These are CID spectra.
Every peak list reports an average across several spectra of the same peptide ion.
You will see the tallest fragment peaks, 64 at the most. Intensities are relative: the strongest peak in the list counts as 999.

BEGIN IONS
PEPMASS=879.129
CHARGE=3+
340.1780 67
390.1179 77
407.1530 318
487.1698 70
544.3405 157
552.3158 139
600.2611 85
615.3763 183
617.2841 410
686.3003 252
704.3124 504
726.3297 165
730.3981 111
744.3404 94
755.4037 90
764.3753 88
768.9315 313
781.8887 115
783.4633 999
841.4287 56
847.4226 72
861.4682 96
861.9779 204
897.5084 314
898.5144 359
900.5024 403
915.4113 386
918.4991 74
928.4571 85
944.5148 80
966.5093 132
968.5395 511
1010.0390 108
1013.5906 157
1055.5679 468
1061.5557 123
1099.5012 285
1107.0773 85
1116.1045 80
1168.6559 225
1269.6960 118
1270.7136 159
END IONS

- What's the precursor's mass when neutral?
  2634.365 Da. Working: subtract the proton mass 1.00728 from the m/z, then multiply by 3.

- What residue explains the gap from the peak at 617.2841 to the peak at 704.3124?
  The gap equals 87.0283 and corresponds to serine (S), which has a residue mass of 87.0320.

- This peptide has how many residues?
  26 residues.

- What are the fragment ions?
  y5 544.3405, y6 +A 615.3763, y8 +PA 783.4633, y9 +N 897.5084, y10 +A 968.5395, y11 +S 1055.5679, y12 +L 1168.6559, y13 +T 1269.6960, y16^2 +PGL 768.9315, y20^2 966.5093, y21^2 +S 1010.0390, b3 +YNE 407.1530, b5 +PI 617.2841, b6 +S 704.3124, b8 +PN 915.4113, b10 +PS 1099.5012, b3-17 390.1179, b4-17 487.1698, b5-17 600.2611, b6-18 686.3003, EPI internal 340.1780, y9+i 898.5144, y13+i 1270.7136

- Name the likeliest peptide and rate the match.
  YNEPISPNPSPGLTLSANPAALNAVK (very high, 99%)

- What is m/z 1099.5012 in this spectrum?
  The annotation at m/z 1099.5012 is b10, which stands for the first 10 residues (YNEPISPNPS), charge 1+.